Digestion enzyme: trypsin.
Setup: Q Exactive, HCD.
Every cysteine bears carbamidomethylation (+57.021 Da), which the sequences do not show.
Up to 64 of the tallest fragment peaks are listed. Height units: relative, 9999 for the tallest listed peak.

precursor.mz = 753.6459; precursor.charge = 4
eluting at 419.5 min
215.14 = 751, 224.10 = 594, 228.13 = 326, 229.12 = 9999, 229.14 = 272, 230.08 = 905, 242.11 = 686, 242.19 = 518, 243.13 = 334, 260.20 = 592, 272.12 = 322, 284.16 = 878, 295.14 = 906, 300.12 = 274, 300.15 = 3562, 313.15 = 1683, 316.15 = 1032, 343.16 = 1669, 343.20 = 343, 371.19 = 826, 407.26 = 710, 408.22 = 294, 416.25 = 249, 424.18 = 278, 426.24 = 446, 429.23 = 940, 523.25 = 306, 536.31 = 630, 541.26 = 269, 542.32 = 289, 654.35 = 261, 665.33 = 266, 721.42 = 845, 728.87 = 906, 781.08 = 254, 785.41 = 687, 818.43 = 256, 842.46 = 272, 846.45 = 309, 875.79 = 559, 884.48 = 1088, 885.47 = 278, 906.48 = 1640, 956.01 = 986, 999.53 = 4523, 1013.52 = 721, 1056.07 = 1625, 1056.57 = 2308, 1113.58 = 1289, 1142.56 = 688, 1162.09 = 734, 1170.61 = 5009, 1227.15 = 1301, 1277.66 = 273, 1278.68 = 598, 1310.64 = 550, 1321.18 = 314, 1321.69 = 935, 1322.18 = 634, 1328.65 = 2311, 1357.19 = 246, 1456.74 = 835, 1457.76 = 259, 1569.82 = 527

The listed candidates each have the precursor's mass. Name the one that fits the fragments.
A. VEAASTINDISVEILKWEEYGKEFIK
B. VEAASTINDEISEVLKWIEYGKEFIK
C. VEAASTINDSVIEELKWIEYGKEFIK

(A)
Matches (b and y ions) = 26 for A, 17 for B and 18 for C.

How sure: 0.99
Fragment matches:
b2	229.12
y19++	1170.61
y16++	999.53
b3	300.15
y10	1328.65
y17++ isotope	1056.57
IND internal	343.16
y14++	906.48
y17++	1056.07
y20++	1227.15
y18++	1113.58
y7	884.48
DIS internal	316.15
y15++	956.01
ISVE internal	429.23
y11++	728.87
ND internal	230.08
y6	721.42
y11	1456.74
b4	371.19
TI internal	215.14
y19-NH3++	1162.09
y8	1013.52
y3	407.26
y9	1142.56
y12++	785.41
y4	536.31
y2	260.20
y10-H2O	1310.64
y12	1569.82
y2-H2O	242.19
a4	343.20
EI internal	243.13
IN internal	228.13
EAA internal	272.12
y22++	1321.18
y21++	1277.66
b16++	842.46
b6-H2O	541.26
b7-H2O	654.35
y20+++	818.43